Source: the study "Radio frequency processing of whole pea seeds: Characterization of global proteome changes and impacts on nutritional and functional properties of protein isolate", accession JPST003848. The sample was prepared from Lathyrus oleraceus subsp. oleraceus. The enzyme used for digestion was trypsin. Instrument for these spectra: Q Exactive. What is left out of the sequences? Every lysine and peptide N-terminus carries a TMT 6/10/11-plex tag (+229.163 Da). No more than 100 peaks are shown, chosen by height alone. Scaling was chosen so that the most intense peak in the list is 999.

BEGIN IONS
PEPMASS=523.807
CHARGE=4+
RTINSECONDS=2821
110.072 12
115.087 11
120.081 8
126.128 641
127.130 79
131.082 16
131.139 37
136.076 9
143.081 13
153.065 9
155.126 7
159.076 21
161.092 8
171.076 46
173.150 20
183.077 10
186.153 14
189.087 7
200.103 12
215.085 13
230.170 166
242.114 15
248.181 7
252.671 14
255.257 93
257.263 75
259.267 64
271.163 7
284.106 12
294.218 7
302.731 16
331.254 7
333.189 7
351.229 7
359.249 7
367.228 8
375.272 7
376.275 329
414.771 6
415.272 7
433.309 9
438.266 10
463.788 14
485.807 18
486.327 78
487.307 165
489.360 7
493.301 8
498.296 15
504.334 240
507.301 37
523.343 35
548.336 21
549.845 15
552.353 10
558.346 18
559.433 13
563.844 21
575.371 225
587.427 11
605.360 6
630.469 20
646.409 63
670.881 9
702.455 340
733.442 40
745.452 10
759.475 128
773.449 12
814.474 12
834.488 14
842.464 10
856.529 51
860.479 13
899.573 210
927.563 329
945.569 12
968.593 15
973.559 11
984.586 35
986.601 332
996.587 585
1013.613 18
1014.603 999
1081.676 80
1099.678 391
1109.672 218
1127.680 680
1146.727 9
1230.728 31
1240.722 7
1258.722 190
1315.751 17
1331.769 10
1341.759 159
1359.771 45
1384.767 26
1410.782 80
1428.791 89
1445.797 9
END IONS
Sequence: KDGPASLMTSAAQK (confidence 0.99)
Chemical formula: C82[13C]12H161N20[15N]3O27S
Theoretical neutral mass: 2091.1967 Da
Cleavages seen: 13 of 13
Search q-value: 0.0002
Precursor neutral mass: 2091.199 Da
Residues whose order the peaks leave open: none
Assigned peaks: 115.09 (internal AA-CO), 126.13 (reporter), 127.13 (reporter), 131.08 (internal AS-CO), 131.14 (reporter), 143.08 (internal AA), 159.08 (internal AS), 161.09 (internal TS-CO), 171.08 (internal TS-H2O), 189.09 (internal TS), 200.10 (internal AQ), 230.17 (tag ion), 252.67 (y(2)²⁺), 294.22 (b(1)²⁺), 359.25 (y(1)-NH3), 376.28 (y(1)), 486.33 (y(2)-H2O), 487.31 (y(2)-NH3), 504.33 (y(2)), 558.35 (y(3)-NH3), 559.43 (a(1)), 575.37 (y(3)), 587.43 (b(1)), 646.41 (y(4)), 702.46 (b(2)), 733.44 (y(5)), 759.48 (b(3)), 834.49 (y(6)), 856.53 (b(4)), 899.57 (a(5)), 927.56 (b(5)), 986.60 (a(6)), 996.59 (b(6)-H2O), 1014.60 (b(6)), 1109.67 (b(7)-H2O), 1127.68 (b(7)), 1230.73 (a(8)), 1240.72 (b(8)-H2O), 1258.72 (b(8)), 1331.77 (a(9)), 1341.76 (b(9)-H2O), 1359.77 (b(9)), 1428.79 (b(10)-H2O)